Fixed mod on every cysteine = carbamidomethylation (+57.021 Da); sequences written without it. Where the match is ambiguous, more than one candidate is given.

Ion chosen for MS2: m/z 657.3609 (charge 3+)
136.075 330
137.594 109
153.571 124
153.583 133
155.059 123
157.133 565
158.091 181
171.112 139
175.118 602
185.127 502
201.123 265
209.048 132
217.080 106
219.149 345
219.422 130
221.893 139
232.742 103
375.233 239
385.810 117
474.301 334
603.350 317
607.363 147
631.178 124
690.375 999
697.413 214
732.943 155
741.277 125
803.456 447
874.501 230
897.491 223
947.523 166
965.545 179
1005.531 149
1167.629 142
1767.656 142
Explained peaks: 175.12 is y1 | 375.23 is y3 | 474.30 is y4 | 603.35 is y5 | 690.38 is y6 | 803.46 is y7 | 874.50 is y8 | 1005.53 is y9 | 171.11 is b2 | 607.36 is b6 | 965.55 is b10 | 1167.63 is b12 | 158.09 is y1-NH3 | 947.52 is b10-H2O | 157.13 is int AI-CO | 185.13 is int AI | 201.12 is int SL | 217.08 is int SE
Call: IGVLHSLSGTMAISEVSLR (99%)
Mods: none; Molecular formula: C85H148N24O27S; Matched intensity: 67%; Bonds covered: 10 of 18; Precursor neutral mass: 1969.061 Da; Residues whose order the peaks leave open: I1-G2, V3-S6, L7-T10, S17-L18

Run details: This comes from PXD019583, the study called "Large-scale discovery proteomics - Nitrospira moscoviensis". The sample analysed here came from Nitrospira moscoviensis. Soluble proteins: bead/sonication lysis, TCA precipitation, urea, DTT/IAM, trypsin, high pH RP fractionation (8 fractions). Membranes: French press, ultracentrifugation, DDM solubilisation, LysC/trypsin/chymotrypsin digests, Oasis HLB. Nano-LC DDA on Q Exactive Plus, duplicate injections. The sample: run type: fraction series; strain: M-1; genome: NZ_CP011801.1; material: cells; medium: NOB mineral salts medium with nitrite; setting: membrane bioreactor, steady state; extract: soluble protein fraction, high pH reversed-phase fractionated; fraction: high pH fraction 8. Proteolysis: trypsin.